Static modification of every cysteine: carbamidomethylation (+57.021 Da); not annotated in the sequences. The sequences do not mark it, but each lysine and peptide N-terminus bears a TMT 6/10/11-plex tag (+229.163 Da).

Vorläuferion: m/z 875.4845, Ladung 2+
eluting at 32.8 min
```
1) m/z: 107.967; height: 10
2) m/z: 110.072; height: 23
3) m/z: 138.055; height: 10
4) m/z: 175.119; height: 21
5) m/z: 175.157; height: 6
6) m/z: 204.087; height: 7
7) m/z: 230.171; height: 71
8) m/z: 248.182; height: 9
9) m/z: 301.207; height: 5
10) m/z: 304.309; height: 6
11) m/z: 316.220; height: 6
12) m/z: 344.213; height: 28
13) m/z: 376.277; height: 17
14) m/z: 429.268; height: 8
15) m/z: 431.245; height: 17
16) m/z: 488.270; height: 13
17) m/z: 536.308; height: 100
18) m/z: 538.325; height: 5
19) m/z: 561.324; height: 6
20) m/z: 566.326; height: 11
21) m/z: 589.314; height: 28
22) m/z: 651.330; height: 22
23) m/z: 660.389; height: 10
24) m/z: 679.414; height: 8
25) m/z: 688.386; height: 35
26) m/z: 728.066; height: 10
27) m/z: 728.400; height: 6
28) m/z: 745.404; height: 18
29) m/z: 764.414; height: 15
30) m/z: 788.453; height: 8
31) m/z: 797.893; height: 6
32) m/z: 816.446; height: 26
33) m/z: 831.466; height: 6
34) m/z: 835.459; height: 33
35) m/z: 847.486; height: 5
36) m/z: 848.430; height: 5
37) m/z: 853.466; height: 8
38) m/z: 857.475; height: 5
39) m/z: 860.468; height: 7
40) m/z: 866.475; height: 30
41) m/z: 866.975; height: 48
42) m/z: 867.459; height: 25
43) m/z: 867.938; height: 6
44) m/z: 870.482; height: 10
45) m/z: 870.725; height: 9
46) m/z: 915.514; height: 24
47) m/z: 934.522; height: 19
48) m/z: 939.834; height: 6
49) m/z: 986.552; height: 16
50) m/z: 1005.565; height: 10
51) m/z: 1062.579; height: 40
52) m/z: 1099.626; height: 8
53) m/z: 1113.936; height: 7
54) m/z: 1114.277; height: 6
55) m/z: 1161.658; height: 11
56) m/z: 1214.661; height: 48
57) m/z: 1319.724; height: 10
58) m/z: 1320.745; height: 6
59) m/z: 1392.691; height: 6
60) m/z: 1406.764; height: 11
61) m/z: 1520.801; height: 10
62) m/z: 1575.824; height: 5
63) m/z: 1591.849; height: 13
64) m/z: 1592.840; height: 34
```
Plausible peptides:
1. NSGTVGAVALDCK | almost certain
Modifications: only the fixed ones; Chemical formula: C68[13C]8H130N18[15N]2O24S; Mass error: +2.7 ppm; Bonds covered: 12 of 12; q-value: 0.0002; From protein: Isoaspartyl peptidase/L-asparaginase (Asrgl1, Q8VI04); Location: 188-200; Neutral mass: 1748.954 Da; Order not fixed by the main ion series: none
Peak annotations: 230.171 is tag ion, 316.220 is a1, 344.213 is b1, 376.277 is y1, 431.245 is b2, 488.270 is b3, 536.308 is y2, 561.324 is a4, 589.314 is b4, 651.330 is y3, 660.389 is a5, 688.386 is b5, 745.404 is b6, 764.414 is y4, 788.453 is a7, 816.446 is b7, 835.459 is y5, 866.475 is p-H2O++, 866.975 is p-NH3++, 915.514 is b8, 934.522 is y6, 986.552 is b9, 1005.565 is y7, 1062.579 is y8, 1099.626 is b10, 1161.658 is y9, 1214.661 is b11, 1319.724 is y11, 1406.764 is y12

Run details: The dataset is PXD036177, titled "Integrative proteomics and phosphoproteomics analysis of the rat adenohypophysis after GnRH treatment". Species: Rattus norvegicus. enzyme=trypsin. The fragmentation method was HCD, and the measurements were made on Q Exactive HF.